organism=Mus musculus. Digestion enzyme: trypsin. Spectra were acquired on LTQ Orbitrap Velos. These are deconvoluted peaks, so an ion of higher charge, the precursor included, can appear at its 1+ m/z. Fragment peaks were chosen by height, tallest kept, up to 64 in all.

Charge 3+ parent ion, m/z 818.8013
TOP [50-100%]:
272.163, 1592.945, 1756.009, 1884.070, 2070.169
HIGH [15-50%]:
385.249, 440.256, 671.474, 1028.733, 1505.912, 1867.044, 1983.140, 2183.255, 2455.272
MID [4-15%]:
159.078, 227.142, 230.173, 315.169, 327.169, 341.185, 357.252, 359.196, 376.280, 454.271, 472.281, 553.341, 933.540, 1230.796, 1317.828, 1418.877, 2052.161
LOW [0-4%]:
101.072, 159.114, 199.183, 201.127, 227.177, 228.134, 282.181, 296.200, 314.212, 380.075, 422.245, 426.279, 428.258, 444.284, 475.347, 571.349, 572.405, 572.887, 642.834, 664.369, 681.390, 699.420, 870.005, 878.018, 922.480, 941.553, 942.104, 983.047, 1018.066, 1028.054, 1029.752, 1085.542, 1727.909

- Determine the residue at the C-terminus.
  K (lysine).

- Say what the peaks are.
  376.280 y1
475.347 y2
671.474 y4
1028.733 y5
1230.796 y7
1317.828 y8
1418.877 y9
1505.912 y10
1592.945 y11
1756.009 y12
1884.070 y13
1983.140 y14
2070.169 y15
2183.255 y16
159.078 b2
272.163 b3
385.249 b4
472.281 b5
571.349 b6
1867.044 y13-NH3
933.540 y13-H2O^2+
2052.161 y15-H2O
454.271 b5-H2O
553.341 b6-H2O
357.252 a4
444.284 a5
199.183 internal-LL-CO
201.127 internal-LS
227.177 internal-LL
296.200 internal-PVV
314.212 internal-LLS
315.169 internal-SVQ
428.258 internal-LSVQ
101.072 Q immonium
230.173 whole tag

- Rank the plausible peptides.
  SALLSVQYSSTSSDK[+229.1629]PVVK[+229.1629] [0.99]

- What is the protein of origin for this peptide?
  Hepatic and glial cell adhesion molecule (Hepacam, Q640R3), residues 50 to 68.